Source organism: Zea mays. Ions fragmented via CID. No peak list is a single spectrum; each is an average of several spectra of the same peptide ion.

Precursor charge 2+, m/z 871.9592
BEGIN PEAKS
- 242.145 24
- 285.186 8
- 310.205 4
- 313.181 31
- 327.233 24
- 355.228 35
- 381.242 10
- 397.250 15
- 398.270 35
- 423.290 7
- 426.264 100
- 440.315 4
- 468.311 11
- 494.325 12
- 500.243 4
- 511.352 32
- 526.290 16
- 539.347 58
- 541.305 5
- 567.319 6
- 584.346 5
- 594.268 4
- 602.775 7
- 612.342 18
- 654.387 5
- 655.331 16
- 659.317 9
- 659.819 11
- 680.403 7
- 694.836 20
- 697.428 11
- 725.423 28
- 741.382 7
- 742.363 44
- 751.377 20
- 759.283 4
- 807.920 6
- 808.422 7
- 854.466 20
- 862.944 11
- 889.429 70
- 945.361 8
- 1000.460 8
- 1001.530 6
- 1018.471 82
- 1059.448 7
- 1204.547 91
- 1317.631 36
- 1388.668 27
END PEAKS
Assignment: AGLIALWEFSEEHLK (confidence 0.99)
Chemical formula: C82H123N19O23; Residues whose order the peaks leave open: A1-G2, H13-K15
Peak assignments: 426.264 b5+, 1204.547 y9+, 1018.471 y8+, 889.429 y7+, 539.347 b6+, 742.363 y6+, 1317.631 y10+, 398.270 a5+, 355.228 b4+, 511.352 a6+, 725.423 b7+, 1388.668 y11+, 242.145 b3+, 327.233 a4+, 854.466 b8+, 694.836 y11++, 751.377 y12++, 526.290 y4+, 655.331 y5+, 397.250 y3+, 659.819 y10++ M+1, 862.944 precursor-H2O++, 697.428 a7+, 659.317 y10++, 1000.460 y8-H2O+, 602.775 y9++, 808.422 y13++ M+1, 1001.530 b9+, 807.920 y13++, 500.243 internal-ALWE, 594.268 y9-NH3++